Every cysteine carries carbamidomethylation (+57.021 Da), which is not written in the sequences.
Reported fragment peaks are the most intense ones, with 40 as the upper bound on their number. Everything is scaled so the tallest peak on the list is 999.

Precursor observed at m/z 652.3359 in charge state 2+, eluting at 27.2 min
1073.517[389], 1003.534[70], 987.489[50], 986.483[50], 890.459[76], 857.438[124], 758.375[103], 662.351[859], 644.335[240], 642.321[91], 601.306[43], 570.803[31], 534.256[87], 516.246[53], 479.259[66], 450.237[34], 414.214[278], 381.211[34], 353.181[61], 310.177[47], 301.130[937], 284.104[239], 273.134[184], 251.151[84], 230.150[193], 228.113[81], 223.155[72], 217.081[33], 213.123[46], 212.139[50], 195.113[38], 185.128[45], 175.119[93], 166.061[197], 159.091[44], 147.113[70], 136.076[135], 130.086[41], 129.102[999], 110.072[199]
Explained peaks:
147.113 → y1 +K
310.177 → y2 +Y
381.211 → y3 +A
662.351 → y6 +PPS
890.459 → y8 +LD
1003.534 → y9 +I
570.803 → y10^2+ +H
301.130 → b2 +YH
414.214 → b3 +I
642.321 → b5 +LD
129.102 → y1-H2O
130.086 → y1-NH3
450.237 → y4-H2O
644.335 → y6-H2O
273.134 → a2
195.113 → int. PP
223.155 → int. HI-CO
251.151 → int. HI
353.181 → int. PPSA
479.259 → int. HILD
516.246 → int. PPSAY
110.072 → Imm-H
136.076 → Imm-Y
Proposed sequence: YHILDPPSAYK, very strong
Precursor mass error: -2.8 ppm
Bonds covered: 7 of 10
Protein: Complement factor H (cfhl5, A0ABM3CBB4)
Residues: 324-334
Taxon: Salmo salar
Residues whose order the peaks leave open: L4-D5, P6-S8

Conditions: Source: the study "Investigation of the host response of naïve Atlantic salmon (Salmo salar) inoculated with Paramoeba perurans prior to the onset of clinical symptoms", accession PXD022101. The sample comes from Salmo salar. Conditions of this sample: material: blood serum. Protein cleavage by trypsin. Spectra were recorded on Q Exactive using HCD fragmentation.